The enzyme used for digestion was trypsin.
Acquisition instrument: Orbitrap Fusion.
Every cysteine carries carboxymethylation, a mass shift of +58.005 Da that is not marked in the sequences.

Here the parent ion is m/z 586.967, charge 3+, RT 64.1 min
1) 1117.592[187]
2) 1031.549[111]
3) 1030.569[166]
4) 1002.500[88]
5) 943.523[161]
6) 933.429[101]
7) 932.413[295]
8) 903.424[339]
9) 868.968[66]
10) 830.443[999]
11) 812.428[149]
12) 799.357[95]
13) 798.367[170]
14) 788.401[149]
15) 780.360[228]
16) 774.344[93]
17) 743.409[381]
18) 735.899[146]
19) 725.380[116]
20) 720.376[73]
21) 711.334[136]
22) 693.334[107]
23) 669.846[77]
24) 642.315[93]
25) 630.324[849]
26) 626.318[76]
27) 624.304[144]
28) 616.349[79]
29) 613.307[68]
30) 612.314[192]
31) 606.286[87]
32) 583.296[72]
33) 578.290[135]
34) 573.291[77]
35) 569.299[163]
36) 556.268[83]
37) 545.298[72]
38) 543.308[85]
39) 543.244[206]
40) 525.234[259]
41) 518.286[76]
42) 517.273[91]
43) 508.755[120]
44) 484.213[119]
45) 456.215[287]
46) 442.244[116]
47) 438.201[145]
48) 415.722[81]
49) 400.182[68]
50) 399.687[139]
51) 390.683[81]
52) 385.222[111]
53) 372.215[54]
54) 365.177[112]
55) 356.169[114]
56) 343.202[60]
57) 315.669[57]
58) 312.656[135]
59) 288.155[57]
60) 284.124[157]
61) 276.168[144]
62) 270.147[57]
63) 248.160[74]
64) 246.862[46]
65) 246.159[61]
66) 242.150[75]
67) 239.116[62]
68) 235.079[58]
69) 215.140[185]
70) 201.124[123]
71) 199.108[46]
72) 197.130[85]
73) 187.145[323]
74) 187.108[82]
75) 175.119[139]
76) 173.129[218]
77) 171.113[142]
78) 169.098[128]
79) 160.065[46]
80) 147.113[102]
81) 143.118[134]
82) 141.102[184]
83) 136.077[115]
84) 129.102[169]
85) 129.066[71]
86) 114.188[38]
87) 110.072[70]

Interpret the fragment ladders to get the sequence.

The neutral mass is 1757.879 Da for the 3+ precursor at m/z 586.967.

y ions in order from the C-terminus, measured from water plus a proton (19.018):
y1 147.113: +128.095 = K
y2 248.160: +101.047 = T
y3 385.222: +137.062 = H
y4 442.244: +57.022 = G
y6 630.324: +188.080 = a gap that may be G + M, or S + T (this step gives no order)
y7 743.409: +113.085 = L/I
y8 830.443: +87.034 = S
y9 943.523: +113.080 = L/I
y10 1030.569: +87.046 = S
y11 1117.592: +87.023 = S
Subtract the last y ion from the whole peptide (MH+): 641.29 = a stretch that the mass alone does not identify

b ladder (N-terminus first), start = proton (1.007):
b2 169.098: +168.091 = a gap that may be A + P (this step gives no order)
b3 284.124: +115.026 = D
b5 456.215: +172.091 = a gap that may be A + T (this step gives no order)
b6 543.244: +87.029 = S
b7 642.315: +99.071 = V

That gives <168.091>D<172.091>SVSSLSL<188.080>GHTK; these steps do not settle the rest. L = Leu or Ile.

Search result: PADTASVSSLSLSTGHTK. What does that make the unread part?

- PA: calculated 168.090, observed 168.091
- TA: calculated 172.085, observed 172.091
- ST: calculated 188.080, observed 188.080
Total: 1757.880 Da calculated, 1757.879 Da from the precursor.

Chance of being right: 0.99
Fragment matches: imm H (110.072) | y1-H2O (129.102) | a2 (141.102) | y1 (147.113) | b2 (169.098) | internal SL-CO (173.129) | internal SV (187.108) | internal SL (201.124) | internal HT (239.116) | y2 (248.160) | internal SSL-H2O (270.147) | b3 (284.124) | internal SSL (288.155) | y6²⁺ (315.669) | y7²⁺ (372.215) | y3 (385.222) | y8²⁺ (415.722) | b5-H2O (438.201) | y4 (442.244) | b5 (456.215) | b6-H2O (525.234) | b6 (543.244) | y6-H2O (612.314) | y6-NH3 (613.307) | b7-H2O (624.304) | y6 (630.324) | b7 (642.315) | b8-H2O (711.334) | y7 (743.409) | b9-H2O (798.367) | y8-H2O (812.428) | y8 (830.443) | y9 (943.523) | y10 (1030.569) | y11 (1117.592)